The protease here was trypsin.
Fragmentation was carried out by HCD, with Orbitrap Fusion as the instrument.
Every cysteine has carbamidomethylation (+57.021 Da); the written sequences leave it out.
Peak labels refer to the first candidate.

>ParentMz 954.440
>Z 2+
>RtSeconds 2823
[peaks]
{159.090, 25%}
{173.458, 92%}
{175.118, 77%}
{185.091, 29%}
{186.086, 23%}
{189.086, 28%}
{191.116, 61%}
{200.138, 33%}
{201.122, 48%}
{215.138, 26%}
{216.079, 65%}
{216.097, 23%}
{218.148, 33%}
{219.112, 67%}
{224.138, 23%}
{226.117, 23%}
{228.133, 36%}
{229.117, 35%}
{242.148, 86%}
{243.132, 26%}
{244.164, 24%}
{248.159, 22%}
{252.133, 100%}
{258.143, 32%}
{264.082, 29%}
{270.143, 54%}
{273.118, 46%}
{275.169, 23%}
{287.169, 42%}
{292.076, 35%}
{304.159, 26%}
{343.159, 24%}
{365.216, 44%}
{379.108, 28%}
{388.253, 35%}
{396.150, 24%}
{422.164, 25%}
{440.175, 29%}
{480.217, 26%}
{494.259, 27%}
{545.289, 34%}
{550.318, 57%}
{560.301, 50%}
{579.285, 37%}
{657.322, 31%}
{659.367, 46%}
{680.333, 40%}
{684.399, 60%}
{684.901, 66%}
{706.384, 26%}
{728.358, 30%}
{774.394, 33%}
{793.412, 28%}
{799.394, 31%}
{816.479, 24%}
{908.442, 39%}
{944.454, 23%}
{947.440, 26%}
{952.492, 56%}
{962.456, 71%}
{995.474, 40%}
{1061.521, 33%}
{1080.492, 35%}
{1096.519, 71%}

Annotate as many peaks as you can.
218.148 = y2, 365.216 = y3, 494.259 = y4, 657.322 = y5, 728.358 = y6, 799.394 = y7, 962.456 = y8, 1061.521 = y9, 186.086 = b2, 273.118 = b3, 200.138 = y2-H2O, 201.122 = y2-NH3, 944.454 = y8-H2O

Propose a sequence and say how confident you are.
#1 QGSTTDEQVYAAYEFAK (confident, 99%)

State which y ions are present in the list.
y2, y3, y4, y5, y6, y7, y8 and y9.